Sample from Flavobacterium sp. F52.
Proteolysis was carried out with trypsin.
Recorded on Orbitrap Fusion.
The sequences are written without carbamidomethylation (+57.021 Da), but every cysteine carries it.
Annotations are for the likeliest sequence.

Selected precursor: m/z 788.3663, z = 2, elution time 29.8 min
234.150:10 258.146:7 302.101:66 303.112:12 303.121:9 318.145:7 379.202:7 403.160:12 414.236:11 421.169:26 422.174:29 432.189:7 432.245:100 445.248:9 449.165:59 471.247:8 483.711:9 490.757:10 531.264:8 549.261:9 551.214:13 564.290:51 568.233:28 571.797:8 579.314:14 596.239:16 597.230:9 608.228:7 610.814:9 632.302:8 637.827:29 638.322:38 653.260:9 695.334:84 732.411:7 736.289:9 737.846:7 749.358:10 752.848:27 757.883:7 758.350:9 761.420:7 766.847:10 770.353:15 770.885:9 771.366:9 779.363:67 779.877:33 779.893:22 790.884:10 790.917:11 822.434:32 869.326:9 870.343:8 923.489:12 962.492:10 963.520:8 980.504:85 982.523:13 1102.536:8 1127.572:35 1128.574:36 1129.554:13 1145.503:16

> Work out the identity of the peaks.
[(432.245, "y4"), (579.314, "y5 +F"), (822.434, "y7 +DK"), (923.489, "y8 +T"), (980.504, "y9 +G"), (490.757, "y9²⁺"), (1127.572, "y10 +F"), (564.290, "y10²⁺"), (637.827, "y11²⁺ +F"), (695.334, "y12²⁺ +D"), (752.848, "y13²⁺ +D"), (302.101, "b3 +ADD"), (449.165, "b4 +F"), (596.239, "b5 +F"), (653.260, "b6 +G"), (869.326, "b8 +TD"), (414.236, "y4-H2O"), (962.492, "y9-H2O"), (736.289, "b7-H2O"), (421.169, "a4"), (779.363, "parent-H2O²⁺"), (1128.574, "y10 isotope")]

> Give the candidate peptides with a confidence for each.
1. ADDFFGTDKFPTSK - 0.99

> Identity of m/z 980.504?
Identity of m/z 980.504: y9 - the last 9 residues (GTDKFPTSK), charge 1+.

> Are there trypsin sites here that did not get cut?
1 (after K9).